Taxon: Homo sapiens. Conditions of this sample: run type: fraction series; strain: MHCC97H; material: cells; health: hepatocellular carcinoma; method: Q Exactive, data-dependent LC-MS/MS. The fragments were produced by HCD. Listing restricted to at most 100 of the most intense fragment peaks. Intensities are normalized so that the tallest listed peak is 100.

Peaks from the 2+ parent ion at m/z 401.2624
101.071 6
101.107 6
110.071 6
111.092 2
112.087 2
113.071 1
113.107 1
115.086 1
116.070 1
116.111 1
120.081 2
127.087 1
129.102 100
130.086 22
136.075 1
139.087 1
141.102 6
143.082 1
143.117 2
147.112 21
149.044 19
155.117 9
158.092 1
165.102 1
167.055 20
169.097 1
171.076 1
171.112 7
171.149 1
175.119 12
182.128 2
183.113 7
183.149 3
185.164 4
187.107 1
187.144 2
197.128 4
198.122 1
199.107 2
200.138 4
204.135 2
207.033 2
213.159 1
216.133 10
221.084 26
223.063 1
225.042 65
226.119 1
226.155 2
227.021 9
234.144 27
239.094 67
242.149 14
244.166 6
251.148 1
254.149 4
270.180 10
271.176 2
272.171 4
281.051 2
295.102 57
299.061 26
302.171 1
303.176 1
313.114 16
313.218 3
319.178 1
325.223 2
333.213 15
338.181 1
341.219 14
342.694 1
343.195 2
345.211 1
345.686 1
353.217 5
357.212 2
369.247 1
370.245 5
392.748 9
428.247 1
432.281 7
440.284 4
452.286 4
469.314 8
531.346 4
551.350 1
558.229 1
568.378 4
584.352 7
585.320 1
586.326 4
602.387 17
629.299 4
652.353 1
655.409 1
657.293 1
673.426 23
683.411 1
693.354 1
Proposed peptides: {"KAAVVVSK": "near certain"}
Modified residues: none | Chemical formula: C36H68N10O10 | Matched intensity: 44% | Bond coverage: 7 of 7 | Protein: Nucleolar and coiled-body phosphoprotein 1 (NOLC1, Q14978) | Protein's organism: Homo sapiens
Peak identities:
- a1, 101.107
- y1-18, 129.102
- y1-17, 130.086
- y1, 147.112
- b2-18, 182.128
- b2-17, 183.113
- b2, 200.138
- y2-18, 216.133
- b5-18(2+), 226.155
- y2, 234.144
- internal AAV, 242.149
- b3-17, 254.149
- internal AVV, 270.180
- b3, 271.176
- y3, 333.213
- internal AAVV, 341.219
- b4-17, 353.217
- internal AVVV, 369.247
- b4, 370.245
- p-17(2+), 392.748
- y4, 432.281
- b5-17, 452.286
- b5, 469.314
- y5, 531.346
- b6-17, 551.350
- b6, 568.378
- y6, 602.387
- b7, 655.409
- y7, 673.426